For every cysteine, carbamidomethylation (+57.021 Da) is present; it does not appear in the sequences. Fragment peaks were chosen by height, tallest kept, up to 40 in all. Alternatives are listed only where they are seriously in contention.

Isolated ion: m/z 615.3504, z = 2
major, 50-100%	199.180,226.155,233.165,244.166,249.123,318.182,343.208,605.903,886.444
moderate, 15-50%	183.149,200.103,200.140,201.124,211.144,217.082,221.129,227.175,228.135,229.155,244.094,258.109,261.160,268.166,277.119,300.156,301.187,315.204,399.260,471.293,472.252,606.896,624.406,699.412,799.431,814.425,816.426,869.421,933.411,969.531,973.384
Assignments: 244.166 [y2] | 315.204 [y3] | 471.293 [y5] | 799.431 [y8] | 969.531 [y10] | 261.160 [b2] | 318.182 [b3] | 816.426 [b8] | 226.155 [y2-H2O] | 233.165 [a2] | 228.135 [GVA internal] | 268.166 [VAP internal]
Hits: {"LFGLAQEGVAPK": "high, 99%"}
Modifications: none
Molecular formula: C57H92N14O16
Monoisotopic mass: 1228.6816 Da
Precursor mass error: +3.8 ppm

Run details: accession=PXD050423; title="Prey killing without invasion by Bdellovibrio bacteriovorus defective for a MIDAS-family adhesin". Experimental condition: organism: Escherichia coli prey with Bdellovibrio bacteriovorus predator; strain: B. bacteriovorus HD100 Δbd0875 on E. coli S17-1; material: empty bdelloplasts enriched by Percoll gradient; genotype: predator deletion of bd0875 (MIDAS adhesin). The sample was digested using trypsin. Tandem mass spectra were obtained on Q Exactive by means of HCD fragmentation.